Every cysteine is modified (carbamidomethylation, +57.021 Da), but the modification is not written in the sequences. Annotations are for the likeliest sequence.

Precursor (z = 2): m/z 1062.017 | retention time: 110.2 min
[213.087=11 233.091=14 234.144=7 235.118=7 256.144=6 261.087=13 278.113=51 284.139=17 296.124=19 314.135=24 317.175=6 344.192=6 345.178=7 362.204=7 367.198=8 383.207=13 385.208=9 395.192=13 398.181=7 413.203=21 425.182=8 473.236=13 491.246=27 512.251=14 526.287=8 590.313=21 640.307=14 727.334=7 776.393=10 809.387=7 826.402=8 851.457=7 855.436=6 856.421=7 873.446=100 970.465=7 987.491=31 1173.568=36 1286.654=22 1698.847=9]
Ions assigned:
mz,ion
234.144,y2
362.204,y3
491.246,y4
590.313,y5
776.393,y6
873.446,y7
987.491,y8
1173.568,y9
1286.654,y10
1698.847,y14
278.113,b2
425.182,b3
344.192,y3-H2O
345.178,y3-NH3
473.236,y4-H2O
855.436,y7-H2O
856.421,y7-NH3
970.465,y8-NH3
261.087,b2-NH3
213.087,internal-PD
256.144,internal-PW-CO
284.139,internal-PW
296.124,internal-PDT-H2O
314.135,internal-PDT
383.207,internal-PWV
398.181,internal-WNP
413.203,internal-PDTV
512.251,internal-PWVE
526.287,internal-PDTVI
640.307,internal-PWVEQ
Peptide: YNFPDTVIWNPWVEQSK - high, 99%
PTMs: none
Chemical formula: C101H139N23O28
Calculated mass: 2122.0160 Da
Protein: Galactose mutarotase (g.3643, A0A1B6GSJ5)

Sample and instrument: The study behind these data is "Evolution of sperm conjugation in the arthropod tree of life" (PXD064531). Conditions of this sample: organism: Cuerna striata; material: spermatostyles (pooled from several males); extract: SDS-PAGE gel slice, in-gel tryptic digest; fraction: gel slice 4. Proteins were digested with trypsin. The spectra were recorded on Orbitrap Fusion Lumos.